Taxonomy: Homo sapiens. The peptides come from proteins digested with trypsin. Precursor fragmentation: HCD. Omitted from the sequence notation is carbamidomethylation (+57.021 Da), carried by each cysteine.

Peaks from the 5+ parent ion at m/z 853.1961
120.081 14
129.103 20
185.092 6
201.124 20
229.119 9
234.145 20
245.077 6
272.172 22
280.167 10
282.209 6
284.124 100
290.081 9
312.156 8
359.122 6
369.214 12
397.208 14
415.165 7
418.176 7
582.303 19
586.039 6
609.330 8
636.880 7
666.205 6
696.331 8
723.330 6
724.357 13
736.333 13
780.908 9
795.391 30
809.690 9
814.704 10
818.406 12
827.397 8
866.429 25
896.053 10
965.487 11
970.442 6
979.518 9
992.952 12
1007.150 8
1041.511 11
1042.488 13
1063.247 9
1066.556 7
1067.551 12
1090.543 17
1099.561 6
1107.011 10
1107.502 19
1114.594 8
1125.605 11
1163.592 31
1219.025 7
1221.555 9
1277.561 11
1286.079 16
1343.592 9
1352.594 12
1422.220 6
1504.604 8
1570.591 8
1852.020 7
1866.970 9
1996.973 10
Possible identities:
1. ECCEKPLLEKSHCIAEVENDEMPADLPSLAADFVESK picked at isotope +1, 90%
Formula: C180H286N46O65S4
Monoisotopic mass: 4259.9371 Da
Explained intensity: 55%
Bond coverage: 14 of 36
Precursor neutral mass: 4260.944 Da (M+1 peak)
Residues whose order the peaks leave open: E1-C2, C3-E16, N19-D20, M22-L26, F33-E35, S36-K37
Annotated peaks:
immonium F 120.081
y1-H2O+ 129.103
y2+ 234.145
int. PAD 284.124
b2+ 290.081
int. END 359.122
int. PSLA 369.214
int. PADL 397.208
int. MPAD 415.165
int. CEK 418.176
y11++ 582.303
y5+ 609.330
y6+ 724.357
y7+ 795.391
b20+++ 814.704
y8+ 866.429
y9+ 979.518
b16++ 992.952
b17++ 1042.488
y10+ 1066.556
y10+ iso1 1067.551
b18++ 1107.011
y11+ 1163.592
b20++ 1221.555
b21-NH3++ 1277.561
b21++ 1286.079